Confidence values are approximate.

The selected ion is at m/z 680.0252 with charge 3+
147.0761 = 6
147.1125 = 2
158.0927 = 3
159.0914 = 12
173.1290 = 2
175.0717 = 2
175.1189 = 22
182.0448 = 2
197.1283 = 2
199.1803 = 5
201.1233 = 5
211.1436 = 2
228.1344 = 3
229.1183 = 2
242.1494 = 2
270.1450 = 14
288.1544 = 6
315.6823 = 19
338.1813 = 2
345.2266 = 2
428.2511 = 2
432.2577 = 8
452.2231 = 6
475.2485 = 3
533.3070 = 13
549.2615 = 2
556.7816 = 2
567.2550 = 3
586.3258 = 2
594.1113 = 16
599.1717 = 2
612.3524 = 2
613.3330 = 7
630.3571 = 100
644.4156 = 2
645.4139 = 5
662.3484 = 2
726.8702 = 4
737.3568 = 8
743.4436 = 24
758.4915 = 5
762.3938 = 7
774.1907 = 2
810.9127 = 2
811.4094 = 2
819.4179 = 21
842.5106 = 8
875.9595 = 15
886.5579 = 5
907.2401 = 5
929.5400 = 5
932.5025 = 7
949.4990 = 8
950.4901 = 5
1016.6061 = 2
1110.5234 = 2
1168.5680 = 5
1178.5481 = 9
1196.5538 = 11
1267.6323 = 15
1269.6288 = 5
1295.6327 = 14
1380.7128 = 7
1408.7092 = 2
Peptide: SSLLNALLDC(cam)SVLPTSGIR + a sodium ion in place of a proton (+21.982 Da) (site open) (confidence 90%)
Taxon: Dreissena polymorpha
Annotation:
147.0761 = 6 (a2)
147.1125 = 2 (none)
158.0927 = 3 (y1-17)
159.0914 = 12 (none)
173.1290 = 2 (int. SL-28)
175.0717 = 2 (b2)
175.1189 = 22 (y1)
182.0448 = 2 (none)
197.1283 = 2 (none)
199.1803 = 5 (none)
201.1233 = 5 (int. SL)
211.1436 = 2 (int. LP)
228.1344 = 3 (int. LN)
229.1183 = 2 (none)
242.1494 = 2 (none)
270.1450 = 14 (b3-18)
288.1544 = 6 (b3)
315.6823 = 19 (y6^2)
338.1813 = 2 (none)
345.2266 = 2 (y3)
428.2511 = 2 (int. SLLN)
432.2577 = 8 (y4)
452.2231 = 6 (none)
475.2485 = 3 (none)
533.3070 = 13 (y5)
549.2615 = 2 (none)
556.7816 = 2 (none)
567.2550 = 3 (none)
586.3258 = 2 (b6)
594.1113 = 16 (none)
599.1717 = 2 (none)
612.3524 = 2 (y6-18)
613.3330 = 7 (y6-17)
630.3571 = 100 (y6)
644.4156 = 2 (none)
645.4139 = 5 (none)
662.3484 = 2 (none)
726.8702 = 4 (y13^2)
737.3568 = 8 (none)
743.4436 = 24 (y7)
758.4915 = 5 (none)
762.3938 = 7 (y14^2)
774.1907 = 2 (none)
810.9127 = 2 (y15-17^2)
811.4094 = 2 (y15-17^2+i)
819.4179 = 21 (y15^2)
842.5106 = 8 (y8)
875.9595 = 15 (y16^2)
886.5579 = 5 (none)
907.2401 = 5 (none)
929.5400 = 5 (y9)
932.5025 = 7 (y17^2)
949.4990 = 8 (b9)
950.4901 = 5 (none)
1016.6061 = 2 (none)
1110.5234 = 2 (none)
1168.5680 = 5 (a11)
1178.5481 = 9 (b11-18)
1196.5538 = 11 (b11)
1267.6323 = 15 (a12)
1269.6288 = 5 (none)
1295.6327 = 14 (b12)
1380.7128 = 7 (a13)
1408.7092 = 2 (b13)

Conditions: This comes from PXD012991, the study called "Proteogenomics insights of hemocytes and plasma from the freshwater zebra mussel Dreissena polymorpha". The sample originates from Dreissena polymorpha. Digestion of the proteins employed trypsin. Spectra from Q Exactive.